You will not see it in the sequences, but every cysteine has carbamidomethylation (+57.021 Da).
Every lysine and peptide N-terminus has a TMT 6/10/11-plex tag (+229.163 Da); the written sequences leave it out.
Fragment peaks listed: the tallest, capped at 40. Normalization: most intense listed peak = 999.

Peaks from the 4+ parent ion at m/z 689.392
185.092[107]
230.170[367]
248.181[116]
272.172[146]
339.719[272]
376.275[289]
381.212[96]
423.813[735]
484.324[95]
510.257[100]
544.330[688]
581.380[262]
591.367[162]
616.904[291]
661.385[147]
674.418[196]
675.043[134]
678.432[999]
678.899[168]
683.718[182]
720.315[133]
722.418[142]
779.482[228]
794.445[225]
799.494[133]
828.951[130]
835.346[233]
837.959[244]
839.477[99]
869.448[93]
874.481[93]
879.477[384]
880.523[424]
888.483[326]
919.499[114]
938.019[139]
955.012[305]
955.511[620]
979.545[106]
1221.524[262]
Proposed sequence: EATAQKPTASSGSTVTTPPPLVR, 0.99
Bonds covered: 11 of 22
Species: Rattus norvegicus
Measured neutral mass: 2753.539 Da
Matched peaks: 230.170 [whole tag] | 339.719 [y6++] | 484.324 [y4] | 544.330 [b6++] | 581.380 [y5] | 678.432 [y6] | 678.899 [b9++] | 722.418 [b10++] | 779.482 [y7] | 794.445 [b12++] | 828.951 [b13-H2O++] | 837.959 [b13++] | 879.477 [b14-H2O++] | 880.523 [y8] | 888.483 [b14++] | 938.019 [b15++] | 979.545 [b16-H2O++]

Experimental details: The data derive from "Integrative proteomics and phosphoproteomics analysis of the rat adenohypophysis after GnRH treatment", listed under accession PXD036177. Organism: Rattus norvegicus. Recorded for this sample: material: adenohypophysis; multiplexed conditions: negative control and GnRH (gonadorelin) treated. Proteins were proteolysed with trypsin. Spectra were recorded on Q Exactive HF using HCD fragmentation.